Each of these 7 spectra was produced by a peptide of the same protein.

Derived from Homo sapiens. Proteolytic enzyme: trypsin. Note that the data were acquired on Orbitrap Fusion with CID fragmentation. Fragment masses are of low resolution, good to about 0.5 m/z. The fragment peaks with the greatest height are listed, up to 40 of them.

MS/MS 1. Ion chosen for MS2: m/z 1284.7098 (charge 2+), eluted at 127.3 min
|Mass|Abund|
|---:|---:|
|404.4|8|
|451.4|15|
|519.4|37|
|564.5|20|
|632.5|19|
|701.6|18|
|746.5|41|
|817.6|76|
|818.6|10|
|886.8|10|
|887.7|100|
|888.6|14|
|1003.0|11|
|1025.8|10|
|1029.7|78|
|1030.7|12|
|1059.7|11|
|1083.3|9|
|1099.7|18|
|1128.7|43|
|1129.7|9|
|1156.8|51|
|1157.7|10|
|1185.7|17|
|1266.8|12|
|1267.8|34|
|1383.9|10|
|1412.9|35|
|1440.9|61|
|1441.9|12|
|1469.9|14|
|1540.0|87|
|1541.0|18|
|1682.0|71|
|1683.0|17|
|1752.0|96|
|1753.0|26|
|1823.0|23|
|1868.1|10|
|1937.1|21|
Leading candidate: [TMTpro]-VDINAPDVGVQGPDWHLK[TMTpro], confident, 99%
Fragment assignments: 404.4 is b1 | 451.4 is y1 | 519.4 is b2 | 564.5 is y2 | 632.5 is b3 | 701.6 is y3 | 746.5 is b4 | 817.6 is b5 | 818.6 is b5 isotope | 887.7 is y4 | 888.6 is y4 isotope | 1003.0 is b16^2 | 1025.8 is y16^2 | 1029.7 is b7 | 1030.7 is b7 isotope | 1059.7 is b17^2 | 1083.3 is y17^2 | 1099.7 is y6 | 1128.7 is b8 | 1129.7 is b8 isotope | 1156.8 is y7 | 1157.7 is y7 isotope | 1185.7 is b9 | 1266.8 is b10-H2O or y8-H2O | 1267.8 is b10-NH3 or y8-NH3 | 1383.9 is y9 | 1412.9 is b11 | 1440.9 is y10 | 1441.9 is y10 isotope | 1469.9 is b12 | 1540.0 is y11 | 1541.0 is y11 isotope | 1682.0 is b14 | 1683.0 is b14 isotope | 1752.0 is y13 | 1753.0 is y13 isotope | 1823.0 is y14 | 1868.1 is b15 | 1937.1 is y15

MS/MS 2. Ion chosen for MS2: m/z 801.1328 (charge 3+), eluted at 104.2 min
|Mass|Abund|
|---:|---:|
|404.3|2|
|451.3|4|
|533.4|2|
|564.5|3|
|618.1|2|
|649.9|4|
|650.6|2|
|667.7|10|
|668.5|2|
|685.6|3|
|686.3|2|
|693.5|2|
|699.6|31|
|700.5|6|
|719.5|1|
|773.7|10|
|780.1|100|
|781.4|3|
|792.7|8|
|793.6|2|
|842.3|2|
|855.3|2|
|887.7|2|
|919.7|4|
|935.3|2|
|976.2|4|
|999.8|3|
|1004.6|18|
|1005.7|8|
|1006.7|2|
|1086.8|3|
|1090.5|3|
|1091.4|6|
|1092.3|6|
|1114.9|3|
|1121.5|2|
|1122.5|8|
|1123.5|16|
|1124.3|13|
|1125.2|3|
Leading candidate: [TMTpro]-VEGEM[Oxidation]K[TMTpro]VPDVEIK[TMTpro], confident, 99%
Fragment assignments: 404.3 is b1 | 451.3 is y1 | 533.4 is b2 | 564.5 is y2 | 649.9 is b6^2 | 693.5 is y3 | 699.6 is b7^2 | 719.5 is b4 | 792.7 is y4 | 793.6 is y4 isotope | 855.3 is b10^2 | 919.7 is b11^2 | 935.3 is y11^2 | 976.2 is b12^2 | 999.8 is y12^2 | 1004.6 is y6 | 1005.7 is y6 isotope

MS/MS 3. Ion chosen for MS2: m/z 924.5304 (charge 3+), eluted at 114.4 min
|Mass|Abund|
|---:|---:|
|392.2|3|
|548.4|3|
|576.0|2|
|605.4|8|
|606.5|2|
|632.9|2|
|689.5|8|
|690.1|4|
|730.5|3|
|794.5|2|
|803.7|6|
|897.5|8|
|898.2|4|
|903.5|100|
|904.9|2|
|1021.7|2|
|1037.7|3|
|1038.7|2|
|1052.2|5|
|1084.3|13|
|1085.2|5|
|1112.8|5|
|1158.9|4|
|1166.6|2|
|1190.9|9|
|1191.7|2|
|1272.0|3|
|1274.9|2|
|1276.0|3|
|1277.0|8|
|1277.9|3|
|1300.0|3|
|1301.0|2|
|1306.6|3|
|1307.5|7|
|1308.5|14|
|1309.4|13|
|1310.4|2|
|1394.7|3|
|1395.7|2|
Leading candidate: [TMTpro]-SPQISM[Oxidation]SDIDLNLK[TMTpro]GPK[TMTpro], confident, 99%
Fragment assignments: 392.2 is b1 | 548.4 is y2 | 576.0 is y5^2 | 605.4 is y3 | 606.5 is y3 isotope | 632.9 is y6^2 | 730.5 is b4 | 803.7 is y9^2 | 1037.7 is y4 | 1038.7 is y4 isotope | 1084.3 is b14^2 | 1112.8 is b15^2 | 1166.6 is b8 | 1190.9 is y16^2 | 1394.7 is b10 | 1395.7 is b10 isotope

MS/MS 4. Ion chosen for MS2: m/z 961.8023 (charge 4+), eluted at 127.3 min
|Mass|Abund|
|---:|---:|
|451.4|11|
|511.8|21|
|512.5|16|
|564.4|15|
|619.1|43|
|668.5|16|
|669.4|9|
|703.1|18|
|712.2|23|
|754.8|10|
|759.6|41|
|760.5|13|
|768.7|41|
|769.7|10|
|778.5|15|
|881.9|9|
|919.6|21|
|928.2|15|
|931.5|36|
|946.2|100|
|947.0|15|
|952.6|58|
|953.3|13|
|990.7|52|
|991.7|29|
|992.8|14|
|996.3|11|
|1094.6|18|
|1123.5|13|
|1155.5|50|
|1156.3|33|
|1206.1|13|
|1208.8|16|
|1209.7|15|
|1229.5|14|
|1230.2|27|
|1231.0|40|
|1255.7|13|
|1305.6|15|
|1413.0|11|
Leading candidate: [TMTpro]-LK[TMTpro]GDVDVSLPEVEGEM[Oxidation]K[TMTpro]VPDVDIK[TMTpro], confident, 99%
Fragment assignments: 451.4 is y1 | 511.8 is b4^2 | 564.4 is y2 | 619.1 is b6^2 | 668.5 is b7^2 | 712.2 is b8^2 | 768.7 is b9^2 | 778.5 is y4 | 881.9 is b11^2 | 928.2 is y11^2 | 931.5 is b12^2 | 952.6 is b18^3 | 990.7 is y6 | 991.7 is y6 isotope | 1094.6 is b22^3 | 1155.5 is y15^2 | 1208.8 is a6 | 1255.7 is y17^2

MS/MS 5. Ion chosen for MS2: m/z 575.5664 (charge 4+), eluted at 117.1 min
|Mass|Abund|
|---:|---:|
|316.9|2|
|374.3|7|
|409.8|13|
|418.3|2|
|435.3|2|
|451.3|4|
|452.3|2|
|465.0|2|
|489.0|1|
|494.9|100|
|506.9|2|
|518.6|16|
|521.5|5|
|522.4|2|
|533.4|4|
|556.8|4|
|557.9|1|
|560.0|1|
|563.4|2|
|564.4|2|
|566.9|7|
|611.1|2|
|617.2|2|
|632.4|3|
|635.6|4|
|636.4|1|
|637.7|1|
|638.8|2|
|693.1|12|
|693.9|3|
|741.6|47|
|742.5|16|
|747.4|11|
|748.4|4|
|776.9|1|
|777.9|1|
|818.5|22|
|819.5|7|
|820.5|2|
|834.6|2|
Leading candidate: [TMTpro]-IDVDAPDIDIHGPDAK[TMTpro], confident, 99%
Fragment assignments: 409.8 is b5^2 | 451.3 is y1 | 465.0 is y6^2 | 494.9 is y11^3 | 518.6 is y12^3 | 521.5 is y7^2 | 533.4 is b2 | 632.4 is b3 | 635.6 is y9^2 | 693.1 is y10^2 | 741.6 is y11^2 | 747.4 is b4 | 748.4 is b4 isotope | 818.5 is b5 | 819.5 is b5 isotope

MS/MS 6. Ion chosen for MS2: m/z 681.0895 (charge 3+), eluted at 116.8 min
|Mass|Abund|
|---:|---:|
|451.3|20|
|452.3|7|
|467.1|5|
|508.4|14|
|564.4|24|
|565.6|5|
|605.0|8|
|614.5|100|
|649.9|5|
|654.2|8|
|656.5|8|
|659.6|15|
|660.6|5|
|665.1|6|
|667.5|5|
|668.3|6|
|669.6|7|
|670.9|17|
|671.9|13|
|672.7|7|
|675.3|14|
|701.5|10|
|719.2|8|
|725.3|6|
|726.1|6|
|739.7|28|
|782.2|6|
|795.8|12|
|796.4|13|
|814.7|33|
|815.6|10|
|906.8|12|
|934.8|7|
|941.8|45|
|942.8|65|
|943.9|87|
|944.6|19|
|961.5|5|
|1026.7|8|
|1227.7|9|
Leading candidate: [TMTpro]-FK[TMTpro]MPDLHLK[TMTpro], confident, 99%
Fragment assignments: 451.3 is y1 | 508.4 is b3^2 | 564.4 is y2 | 565.6 is y2 isotope | 614.5 is b5^2 | 670.9 is b6^2 | 675.3 is prec-H2O^3 | 701.5 is y3 | 739.7 is b7^2 | 795.8 is y8^2 | 796.4 is b8^2 | 814.7 is y4 | 815.6 is y4 isotope | 1026.7 is y6 | 1227.7 is b5

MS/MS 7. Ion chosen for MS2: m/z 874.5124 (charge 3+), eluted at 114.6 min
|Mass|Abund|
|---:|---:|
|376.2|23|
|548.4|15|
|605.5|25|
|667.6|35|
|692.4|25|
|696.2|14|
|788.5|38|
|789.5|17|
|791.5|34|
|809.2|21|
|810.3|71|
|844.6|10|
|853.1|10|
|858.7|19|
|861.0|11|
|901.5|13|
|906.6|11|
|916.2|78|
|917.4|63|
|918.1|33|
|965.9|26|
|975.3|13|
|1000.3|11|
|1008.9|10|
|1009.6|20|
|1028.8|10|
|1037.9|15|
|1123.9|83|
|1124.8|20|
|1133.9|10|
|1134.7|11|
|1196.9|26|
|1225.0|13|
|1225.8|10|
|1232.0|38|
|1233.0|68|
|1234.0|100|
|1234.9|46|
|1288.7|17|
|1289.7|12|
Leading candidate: [TMTpro]-APSLDIK[TMTpro]GPEVDVSGPK[TMTpro], confident, 99%
Fragment assignments: 376.2 is b1 | 548.4 is y2 | 605.5 is y3 | 667.6 is b7^2 | 692.4 is y4 | 696.2 is b8^2 | 788.5 is b5 | 789.5 is b5 isotope | 791.5 is y5 | 809.2 is b10^2 | 858.7 is b11^2 | 861.0 is y11^2 | 901.5 is b6 | 906.6 is y6 | 916.2 is b12^2 | 965.9 is b13^2 | 975.3 is y13^2 | 1000.3 is b14-H2O^2 | 1009.6 is b14^2 | 1028.8 is b15-H2O^2 | 1037.9 is b15^2 | 1123.9 is y16^2 | 1134.7 is y8 | 1288.7 is y10 | 1289.7 is y10 isotope

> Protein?
Neuroblast differentiation-associated protein AHNAK (AHNAK, Q09666).